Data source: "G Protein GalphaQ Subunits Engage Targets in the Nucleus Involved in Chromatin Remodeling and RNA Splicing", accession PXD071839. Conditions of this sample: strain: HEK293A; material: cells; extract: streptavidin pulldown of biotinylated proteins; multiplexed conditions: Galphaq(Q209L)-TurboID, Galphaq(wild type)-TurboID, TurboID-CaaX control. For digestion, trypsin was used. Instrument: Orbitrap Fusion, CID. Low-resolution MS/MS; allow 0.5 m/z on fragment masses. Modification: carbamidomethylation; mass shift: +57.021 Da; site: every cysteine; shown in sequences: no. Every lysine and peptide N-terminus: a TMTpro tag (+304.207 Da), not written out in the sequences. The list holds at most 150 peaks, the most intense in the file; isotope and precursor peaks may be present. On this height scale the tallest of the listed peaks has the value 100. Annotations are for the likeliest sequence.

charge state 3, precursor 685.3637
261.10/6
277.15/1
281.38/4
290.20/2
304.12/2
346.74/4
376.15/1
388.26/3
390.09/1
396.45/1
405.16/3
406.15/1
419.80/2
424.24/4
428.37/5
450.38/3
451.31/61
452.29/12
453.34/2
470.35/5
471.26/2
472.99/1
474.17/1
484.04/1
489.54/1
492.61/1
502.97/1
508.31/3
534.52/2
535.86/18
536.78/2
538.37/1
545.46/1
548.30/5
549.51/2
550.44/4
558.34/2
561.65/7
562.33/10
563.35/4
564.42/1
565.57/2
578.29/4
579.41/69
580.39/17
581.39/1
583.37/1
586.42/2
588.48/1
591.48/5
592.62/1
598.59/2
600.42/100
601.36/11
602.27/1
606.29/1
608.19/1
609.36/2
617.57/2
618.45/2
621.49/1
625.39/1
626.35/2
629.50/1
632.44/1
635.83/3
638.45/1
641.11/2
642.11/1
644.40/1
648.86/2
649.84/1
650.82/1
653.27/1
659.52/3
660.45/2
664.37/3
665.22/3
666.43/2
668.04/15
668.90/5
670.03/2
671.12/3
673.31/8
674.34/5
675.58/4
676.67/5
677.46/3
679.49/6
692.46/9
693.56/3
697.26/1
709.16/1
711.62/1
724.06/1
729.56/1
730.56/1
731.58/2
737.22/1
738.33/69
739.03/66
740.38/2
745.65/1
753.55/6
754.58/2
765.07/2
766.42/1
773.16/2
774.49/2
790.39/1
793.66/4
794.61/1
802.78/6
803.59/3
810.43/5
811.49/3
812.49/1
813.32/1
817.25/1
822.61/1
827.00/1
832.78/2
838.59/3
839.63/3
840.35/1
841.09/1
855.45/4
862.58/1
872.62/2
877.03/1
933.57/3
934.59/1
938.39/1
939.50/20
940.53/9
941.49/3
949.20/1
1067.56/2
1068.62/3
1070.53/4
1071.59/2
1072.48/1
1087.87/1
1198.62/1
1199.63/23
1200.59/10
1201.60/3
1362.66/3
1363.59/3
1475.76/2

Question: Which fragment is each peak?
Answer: 451.31 [y1]; 579.41 [y2]; 692.46 [y3]; 346.74 [y3++]; 855.45 [y4]; 428.37 [y4++]; 558.34 [y6++]; 810.43 [b4]; 939.50 [b5]; 470.35 [b5++]; 1070.53 [b6]; 535.86 [b6++]; 1199.63 [b7]; 600.42 [b7++]; 1362.66 [b8]; 1475.76 [b9]; 738.33 [b9++]; 562.33 [y2-NH3]; 452.29 [y1 13C]; 563.35 [y2-NH3 13C]; 580.39 [y2 13C]; 693.56 [y3 13C]; 811.49 [b4 13C]; 940.53 [b5 13C]; 1071.59 [b6 13C]; 1200.59 [b7 13C]; 1363.59 [b8 13C]

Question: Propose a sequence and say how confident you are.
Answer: YDNLEMEYLQK
Posterior probability: 99%
Close rivals: none close

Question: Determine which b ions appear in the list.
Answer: b4, b5, b6, b7, b8 and b9.